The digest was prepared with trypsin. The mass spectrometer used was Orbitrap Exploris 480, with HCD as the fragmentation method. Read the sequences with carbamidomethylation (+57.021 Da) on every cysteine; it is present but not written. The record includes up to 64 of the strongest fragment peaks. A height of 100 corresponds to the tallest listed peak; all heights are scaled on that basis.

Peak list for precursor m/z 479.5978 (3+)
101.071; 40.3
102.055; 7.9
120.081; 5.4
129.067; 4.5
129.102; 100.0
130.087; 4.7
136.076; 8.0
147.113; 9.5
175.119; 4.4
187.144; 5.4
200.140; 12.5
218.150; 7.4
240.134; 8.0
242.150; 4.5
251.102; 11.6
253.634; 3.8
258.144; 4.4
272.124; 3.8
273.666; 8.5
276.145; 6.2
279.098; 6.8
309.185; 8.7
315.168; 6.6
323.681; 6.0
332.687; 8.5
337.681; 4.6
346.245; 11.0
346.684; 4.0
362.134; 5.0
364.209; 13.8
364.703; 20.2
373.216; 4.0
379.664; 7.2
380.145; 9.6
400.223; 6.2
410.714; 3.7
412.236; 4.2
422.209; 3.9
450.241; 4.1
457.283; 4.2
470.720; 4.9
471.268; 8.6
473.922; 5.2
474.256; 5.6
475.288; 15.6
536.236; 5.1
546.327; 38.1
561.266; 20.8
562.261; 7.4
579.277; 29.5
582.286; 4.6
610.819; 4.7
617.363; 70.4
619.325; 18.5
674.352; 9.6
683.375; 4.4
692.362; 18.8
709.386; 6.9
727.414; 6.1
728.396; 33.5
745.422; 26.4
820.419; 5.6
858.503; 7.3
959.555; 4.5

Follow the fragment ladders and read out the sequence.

Precursor neutral mass is 1435.772 Da (m/z 479.5978, charge state 3+).

The y ladder begins at 19.018 (water plus a proton) and is read from the C-terminus:
y1 147.113: +128.095 = K
y2 218.150: +71.037 = A
y3 346.245: +128.095 = K
y4 475.288: +129.043 = E
y5 546.327: +71.039 = A
y6 617.363: +71.036 = A
y7 745.422: +128.059 = Q
y8 858.503: +113.081 = L/I
y9 959.555: +101.052 = T
What remains between the final y ion and the whole peptide (MH+)? 477.22 = a gap, left open

Beginning at a proton (1.007), read the b ions from the N-terminus:
b2 200.140: +199.133 = maybe A + K; order not shown
b3 315.168: +115.028 = D
b5 579.277: +264.109 = maybe T + Y; order not shown
b6 692.362: +113.085 = L/I
b7 820.419: +128.057 = Q

Between the cleavages of b 315.168 and y 959.555, by the precursor mass: 163.06 = Y

Partial sequence: [199.133 Da]DYTLQAAEKAK. L stands for leucine or isoleucine, which have the same mass.

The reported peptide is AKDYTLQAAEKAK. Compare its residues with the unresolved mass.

199.133: AK, 199.132 by calculation
Whole peptide: calculated 1435.767 Da, measured 1435.772.

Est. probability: 0.99
Peaks accounted for:
101.071  imm(Q)
102.055  imm(E)
129.102  y1-H2O
130.087  y1-NH3
136.076  imm(Y)
147.113  y1
200.140  b2
218.150  y2
240.134  int EK-H2O
242.150  int LQ
251.102  int DY-CO
258.144  int EK
272.124  int AAE
273.666  y5²⁺
279.098  int DY
309.185  y6²⁺
315.168  b3
337.681  b6-H2O²⁺
346.245  y3
346.684  b6²⁺
362.134  int DYT-H2O
364.209  y7-H2O²⁺
364.703  y7-NH3²⁺
373.216  y7²⁺
380.145  int DYT
400.223  int AAEK
410.714  b7²⁺
473.922  precursor-NH3³⁺
474.256  precursor-NH3³⁺ M+1
475.288  y4
546.327  y5
561.266  b5-H2O
579.277  b5
617.363  y6
619.325  y11²⁺
674.352  b6-H2O
683.375  y12²⁺
692.362  b6
727.414  y7-H2O
728.396  y7-NH3
745.422  y7
820.419  b7
858.503  y8
959.555  y9